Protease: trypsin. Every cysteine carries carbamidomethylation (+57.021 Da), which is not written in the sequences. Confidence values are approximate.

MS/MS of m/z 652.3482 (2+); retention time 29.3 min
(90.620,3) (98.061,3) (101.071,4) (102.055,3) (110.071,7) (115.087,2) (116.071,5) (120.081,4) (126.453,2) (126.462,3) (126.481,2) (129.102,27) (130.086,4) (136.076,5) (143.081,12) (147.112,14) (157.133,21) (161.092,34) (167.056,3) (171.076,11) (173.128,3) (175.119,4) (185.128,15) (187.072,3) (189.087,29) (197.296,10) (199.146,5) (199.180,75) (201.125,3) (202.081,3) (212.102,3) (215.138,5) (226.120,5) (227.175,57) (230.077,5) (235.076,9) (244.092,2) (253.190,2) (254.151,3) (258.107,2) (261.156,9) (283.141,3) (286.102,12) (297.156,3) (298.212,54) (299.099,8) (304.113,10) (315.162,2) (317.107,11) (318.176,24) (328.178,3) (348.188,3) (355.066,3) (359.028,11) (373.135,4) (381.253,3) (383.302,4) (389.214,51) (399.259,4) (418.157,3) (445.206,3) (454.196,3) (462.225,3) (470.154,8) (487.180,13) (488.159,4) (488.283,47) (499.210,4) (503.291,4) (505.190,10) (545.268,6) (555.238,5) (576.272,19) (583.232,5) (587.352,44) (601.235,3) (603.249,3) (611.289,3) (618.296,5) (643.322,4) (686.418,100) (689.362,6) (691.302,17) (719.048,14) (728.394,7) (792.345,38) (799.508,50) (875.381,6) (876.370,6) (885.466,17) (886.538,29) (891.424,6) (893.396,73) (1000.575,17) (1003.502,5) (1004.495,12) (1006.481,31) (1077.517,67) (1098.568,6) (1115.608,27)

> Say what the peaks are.
y1 at 147.112, y4 at 348.188, y6 at 576.272, y7 at 691.302, y8 at 792.345, y9 at 893.396, y10 at 1006.481, y11 at 1077.517, b2 at 227.175, b3 at 298.212, y1-H2O at 129.102, y1-NH3 at 130.086, y5-NH3 at 445.206, y9-H2O at 875.381, y9-NH3 at 876.370, a2 at 199.180, internal GGS at 202.081, internal IALT at 399.259

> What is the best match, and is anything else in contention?
LIALTTDNNGGSK
Confidence: high, 99%
Runners-up: none found

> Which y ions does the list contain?
y1, y4, y6, y7, y8, y9, y10 and y11.

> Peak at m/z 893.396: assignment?
Ion y9 is the peak at m/z 893.396: the last 9 residues (TTDNNGGSK), charge 1+.

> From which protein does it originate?
N-acetyltransferase domain-containing protein (SMACR_04641, A0A8S8ZBM8), residues 185 to 197.